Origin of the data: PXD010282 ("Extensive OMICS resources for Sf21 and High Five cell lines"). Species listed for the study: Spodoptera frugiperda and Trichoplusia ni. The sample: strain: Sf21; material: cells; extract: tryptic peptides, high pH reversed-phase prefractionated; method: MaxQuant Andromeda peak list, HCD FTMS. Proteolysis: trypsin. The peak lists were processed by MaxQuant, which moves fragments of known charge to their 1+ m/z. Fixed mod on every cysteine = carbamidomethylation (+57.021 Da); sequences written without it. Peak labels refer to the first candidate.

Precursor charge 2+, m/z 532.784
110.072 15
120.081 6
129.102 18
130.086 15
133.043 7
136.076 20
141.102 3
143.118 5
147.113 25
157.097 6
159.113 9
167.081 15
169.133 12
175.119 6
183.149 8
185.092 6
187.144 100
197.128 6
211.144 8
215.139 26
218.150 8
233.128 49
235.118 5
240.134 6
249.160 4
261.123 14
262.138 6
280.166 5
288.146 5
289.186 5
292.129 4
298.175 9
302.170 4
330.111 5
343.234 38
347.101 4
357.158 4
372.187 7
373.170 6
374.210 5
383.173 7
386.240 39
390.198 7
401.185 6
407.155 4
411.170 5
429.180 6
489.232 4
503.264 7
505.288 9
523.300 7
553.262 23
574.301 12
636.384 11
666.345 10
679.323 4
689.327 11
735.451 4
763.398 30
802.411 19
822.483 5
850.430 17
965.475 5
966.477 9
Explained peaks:
mz,ion
147.113,y1
262.138,y2
390.198,y3
553.262,y4
666.345,y5
763.398,y6
850.430,y7
215.139,b2
302.170,b3
129.102,y1-H2O
130.086,y1-NH3
372.187,y3-H2O
373.170,y3-NH3
197.128,b2-H2O
187.144,a2
280.166,int LSP-H2O
298.175,int LSP
374.210,int PLY
407.155,int YQD
136.076,Y immonium
Possible peptides:
1. TLSPLYQDK, 0.99
Elemental formula: C48H77N11O16 | Bonds covered: 7 of 8 | Residues the ladder does not order: T1-L2